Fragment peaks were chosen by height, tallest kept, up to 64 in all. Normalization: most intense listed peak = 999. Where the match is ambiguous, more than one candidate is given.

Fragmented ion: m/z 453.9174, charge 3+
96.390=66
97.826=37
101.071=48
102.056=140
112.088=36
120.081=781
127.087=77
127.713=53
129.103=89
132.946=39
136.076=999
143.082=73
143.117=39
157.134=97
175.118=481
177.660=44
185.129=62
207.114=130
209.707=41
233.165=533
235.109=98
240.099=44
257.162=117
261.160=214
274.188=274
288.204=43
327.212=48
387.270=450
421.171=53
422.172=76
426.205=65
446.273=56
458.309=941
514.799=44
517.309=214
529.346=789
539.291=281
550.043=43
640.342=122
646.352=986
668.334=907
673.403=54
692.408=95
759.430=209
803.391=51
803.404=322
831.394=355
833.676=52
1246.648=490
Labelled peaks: 175.118 -> y1 +R, 274.188 -> y2 +V, 387.270 -> y3 +L, 458.309 -> y4 +A, 529.346 -> y5 +A, 692.408 -> y6 +Y, 1246.648 -> y11, 327.212 -> b3 +LGR, 539.291 -> b5 +PD, 668.334 -> b6 +E, 831.394 -> b7 +Y, 257.162 -> y2-NH3, 143.117 -> a2, 640.342 -> a6, 803.404 -> a7, 143.082 -> internal AA, 157.134 -> internal AL-CO, 185.129 -> internal AL, 426.205 -> internal GRPD, 102.056 -> imm. E, 112.088 -> imm. R-NH3, 136.076 -> imm. Y
Top candidate: LGRPDEYAALVR, 0.99
Modified residues: none
Theoretical neutral mass: 1358.7306 Da
Precursor error: -0.2 ppm
Precursor neutral mass: 1358.730 Da
Order taken from the database: G2-R3, P4-D5

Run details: Sample from Pseudomonas aeruginosa BWHPSA046. Sample details: strain: PAO1; material: total cell lysate; extract: streptavidin enrichment of desthiobiotin-clicked proteins. The digesting enzyme was trypsin. Measured on Q Exactive Plus. The peak lists were processed by MaxQuant, which moves fragments of known charge to their 1+ m/z.